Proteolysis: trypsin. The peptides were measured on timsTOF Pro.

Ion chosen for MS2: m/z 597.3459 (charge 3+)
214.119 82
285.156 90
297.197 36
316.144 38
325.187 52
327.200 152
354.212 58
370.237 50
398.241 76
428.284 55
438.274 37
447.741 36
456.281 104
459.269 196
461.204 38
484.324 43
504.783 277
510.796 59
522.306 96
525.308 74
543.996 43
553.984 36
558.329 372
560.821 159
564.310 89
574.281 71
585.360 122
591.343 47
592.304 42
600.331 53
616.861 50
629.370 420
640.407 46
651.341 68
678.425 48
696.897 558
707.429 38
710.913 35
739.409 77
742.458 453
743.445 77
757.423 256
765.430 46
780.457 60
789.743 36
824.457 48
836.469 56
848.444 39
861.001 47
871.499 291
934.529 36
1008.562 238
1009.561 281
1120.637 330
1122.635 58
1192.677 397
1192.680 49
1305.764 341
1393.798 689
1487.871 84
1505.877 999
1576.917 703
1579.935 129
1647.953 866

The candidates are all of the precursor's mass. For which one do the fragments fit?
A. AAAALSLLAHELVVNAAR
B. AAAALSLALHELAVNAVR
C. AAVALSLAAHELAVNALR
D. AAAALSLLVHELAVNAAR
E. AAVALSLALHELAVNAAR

B, AAAALSLALHELAVNAVR. Matched b and y ions by option: 14 for A, 17 for B, 1 for C, 9 for D and 1 for E.

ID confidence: 99%
Interpreted peaks: b3 at 214.119, b4 at 285.156, internal AAAL at 327.200, b5 at 398.241, y4 at 459.269, y9++ at 504.783, y5 at 558.329, precursor-H2O+++ at 591.343, b13++ at 616.861, y6 at 629.370, y13++ at 696.897, y7 at 742.458, y15-NH3++ at 780.457, y8 at 871.499, y9 at 1008.562, y9 M+1 at 1009.561, y11 at 1192.680, y12 at 1305.764, y14-H2O at 1487.871, y14 at 1505.877, y15 at 1576.917, y16 at 1647.953